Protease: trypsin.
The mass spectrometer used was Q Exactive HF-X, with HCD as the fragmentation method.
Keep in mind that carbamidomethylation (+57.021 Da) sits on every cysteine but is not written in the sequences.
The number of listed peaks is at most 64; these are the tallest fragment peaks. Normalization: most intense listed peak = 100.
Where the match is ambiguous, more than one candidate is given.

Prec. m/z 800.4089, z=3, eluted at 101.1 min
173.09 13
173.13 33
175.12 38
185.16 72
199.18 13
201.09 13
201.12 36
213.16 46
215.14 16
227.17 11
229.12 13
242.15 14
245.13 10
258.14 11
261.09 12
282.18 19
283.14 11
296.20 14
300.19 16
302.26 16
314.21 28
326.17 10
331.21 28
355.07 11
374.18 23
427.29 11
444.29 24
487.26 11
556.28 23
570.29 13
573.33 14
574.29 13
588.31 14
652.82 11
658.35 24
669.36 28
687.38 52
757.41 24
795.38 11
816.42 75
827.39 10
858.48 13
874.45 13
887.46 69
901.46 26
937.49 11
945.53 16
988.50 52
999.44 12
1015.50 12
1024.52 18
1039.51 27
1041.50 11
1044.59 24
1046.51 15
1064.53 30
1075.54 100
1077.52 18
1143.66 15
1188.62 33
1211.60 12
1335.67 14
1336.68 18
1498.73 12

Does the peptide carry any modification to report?
Modifications to report: none.

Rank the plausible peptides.
VISLGDSTQYFLSTAENELGVR
Probability correct: 99%

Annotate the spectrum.
175.12: y1, 331.21: y3, 444.29: y4, 573.33: y5, 687.38: y6, 816.42: y7, 887.46: y8, 988.50: y9, 1075.54: y10, 1188.62: y11, 213.16: b2, 300.19: b3, 901.46: b9, 1064.53: b10, 1211.60: b11, 669.36: y6-H2O, 1041.50: y19-H2O^2+, 282.18: b3-H2O, 1046.51: b10-H2O, 185.16: a2, 173.09: internal TA, 173.13: internal IS-CO, 201.09: internal AE, 201.12: internal IS, 258.14: internal SLG, 296.20: internal ISL-H2O, 314.21: internal ISL

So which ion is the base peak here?
The peak at m/z 1075.54 is the ion y10, which here means the last 10 residues (STAENELGVR), charge 1+.